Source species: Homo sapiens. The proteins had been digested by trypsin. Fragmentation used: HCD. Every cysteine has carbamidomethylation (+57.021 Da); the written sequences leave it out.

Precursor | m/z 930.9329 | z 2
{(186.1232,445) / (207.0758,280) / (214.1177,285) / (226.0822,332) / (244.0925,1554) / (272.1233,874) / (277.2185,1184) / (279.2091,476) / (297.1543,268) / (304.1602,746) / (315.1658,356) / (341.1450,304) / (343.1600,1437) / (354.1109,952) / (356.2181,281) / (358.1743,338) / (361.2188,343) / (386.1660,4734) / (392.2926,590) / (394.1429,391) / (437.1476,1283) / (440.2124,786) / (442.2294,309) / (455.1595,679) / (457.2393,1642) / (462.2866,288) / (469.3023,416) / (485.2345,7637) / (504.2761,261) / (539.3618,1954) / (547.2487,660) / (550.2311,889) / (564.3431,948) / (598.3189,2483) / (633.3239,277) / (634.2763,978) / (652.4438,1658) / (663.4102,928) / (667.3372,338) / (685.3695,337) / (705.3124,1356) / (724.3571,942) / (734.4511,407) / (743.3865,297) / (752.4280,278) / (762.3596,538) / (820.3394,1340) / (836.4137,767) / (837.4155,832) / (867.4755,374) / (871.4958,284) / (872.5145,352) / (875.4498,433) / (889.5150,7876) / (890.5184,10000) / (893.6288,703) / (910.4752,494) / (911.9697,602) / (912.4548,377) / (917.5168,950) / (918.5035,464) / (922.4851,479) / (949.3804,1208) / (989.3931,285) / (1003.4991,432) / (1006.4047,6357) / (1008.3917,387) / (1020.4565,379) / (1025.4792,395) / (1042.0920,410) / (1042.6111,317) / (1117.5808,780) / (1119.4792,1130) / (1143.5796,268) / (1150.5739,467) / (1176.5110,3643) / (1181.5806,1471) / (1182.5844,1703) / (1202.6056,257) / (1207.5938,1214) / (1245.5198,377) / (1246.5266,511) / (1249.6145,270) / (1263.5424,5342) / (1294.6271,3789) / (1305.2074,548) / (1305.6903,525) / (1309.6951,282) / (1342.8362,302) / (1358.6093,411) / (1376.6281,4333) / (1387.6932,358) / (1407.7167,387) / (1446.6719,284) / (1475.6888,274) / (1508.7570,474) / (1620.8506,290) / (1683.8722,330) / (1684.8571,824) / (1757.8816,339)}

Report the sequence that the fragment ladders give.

Precursor neutral mass is 1859.851 Da (m/z 930.9329, charge state 2+).

y series, C-terminal end first, starting from the mass of water plus a proton (19.018):
y2 304.1602: +285.1424 = possibly E + R, or V + W
y4 547.2487: +243.0885 = possibly D + Q, or E + N, or G + W
y5 634.2763: +87.0276 = S
y6 705.3124: +71.0361 = A
y7 820.3394: +115.0270 = D
y8 949.3804: +129.0410 = E
y9 1006.4047: +57.0243 = G
y10 1119.4792: +113.0745 = L/I
y11 1176.5110: +57.0318 = G
y12 1263.5424: +87.0314 = S
y13 1376.6281: +113.0857 = L/I
y14 1475.6888: +99.0607 = V
Interval from the last y ion to the full peptide (MH+): 385.17 = a gap, left open

The b ladder begins at 1.007 (a proton) and is read from the N-terminus:
b2 272.1233: +271.1160 = possibly D + R
b3 386.1660: +114.0427 = N
b4 485.2345: +99.0685 = V
b5 598.3189: +113.0844 = L/I

The steps fix <271.1160>NVLSGLGEDAS<243.0885><285.1424>, where a mass stands for residues that they leave open. Read L as L or I.

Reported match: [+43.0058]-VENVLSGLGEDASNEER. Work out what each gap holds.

Gap 271.1160 -> [+43.0058]-VE (271.117)
Gap 243.0885 -> NE (243.086)
Gap 285.1424 -> ER (285.144)
Peptide mass: 1859.850 Da (calculated).

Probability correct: 99%
Peak labels: 186.12 = int. NV-CO, 214.12 = int. NV, 226.08 = int. EN-H2O, 244.09 = int. EN, 272.12 = b2, 304.16 = y2, 315.17 = int. SGLG, 343.16 = int. ENV, 358.17 = a3, 386.17 = b3, 457.24 = a4, 485.23 = b4, 547.25 = y4, 598.32 = b5, 634.28 = y5, 667.34 = b6-H2O, 705.31 = y6, 724.36 = b7-H2O, 820.34 = y7, 949.38 = y8, 1006.40 = y9, 1119.48 = y10, 1176.51 = y11, 1245.52 = y12-H2O, 1246.53 = y12-NH3, 1263.54 = y12, 1358.61 = y13-H2O, 1376.63 = y13, 1475.69 = y14